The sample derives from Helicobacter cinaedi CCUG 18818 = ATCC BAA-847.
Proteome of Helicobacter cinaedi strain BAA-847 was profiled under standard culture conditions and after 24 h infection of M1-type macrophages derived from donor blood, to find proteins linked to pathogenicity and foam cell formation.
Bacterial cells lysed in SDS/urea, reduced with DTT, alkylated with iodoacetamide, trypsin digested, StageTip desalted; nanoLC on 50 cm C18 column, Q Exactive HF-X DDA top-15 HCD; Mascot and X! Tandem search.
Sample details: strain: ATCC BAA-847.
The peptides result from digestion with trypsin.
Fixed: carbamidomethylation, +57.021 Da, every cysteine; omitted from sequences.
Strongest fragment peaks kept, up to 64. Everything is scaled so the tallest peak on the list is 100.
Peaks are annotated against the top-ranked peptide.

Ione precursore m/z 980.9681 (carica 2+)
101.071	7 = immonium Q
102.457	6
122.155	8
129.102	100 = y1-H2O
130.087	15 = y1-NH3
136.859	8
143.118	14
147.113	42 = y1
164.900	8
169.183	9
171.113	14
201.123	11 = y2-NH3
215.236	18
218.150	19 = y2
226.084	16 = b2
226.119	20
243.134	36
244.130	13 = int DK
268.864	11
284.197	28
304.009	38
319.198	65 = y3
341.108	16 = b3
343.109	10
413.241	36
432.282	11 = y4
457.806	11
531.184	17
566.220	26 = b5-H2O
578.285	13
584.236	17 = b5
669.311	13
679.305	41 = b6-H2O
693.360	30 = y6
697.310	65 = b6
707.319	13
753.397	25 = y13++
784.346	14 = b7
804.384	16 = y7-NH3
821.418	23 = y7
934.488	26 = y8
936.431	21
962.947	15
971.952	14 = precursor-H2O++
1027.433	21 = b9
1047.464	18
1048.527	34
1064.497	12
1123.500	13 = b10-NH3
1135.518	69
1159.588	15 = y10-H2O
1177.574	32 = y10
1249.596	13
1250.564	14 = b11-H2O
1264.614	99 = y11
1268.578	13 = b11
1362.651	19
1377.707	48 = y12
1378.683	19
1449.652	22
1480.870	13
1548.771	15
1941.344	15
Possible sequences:
1) [-17.0265]-QNDDKLSENLQCTITAK - 0.99
Error: +0.4 ppm | Cleavages seen: 13 of 16 | Neutral mass: 1959.922 Da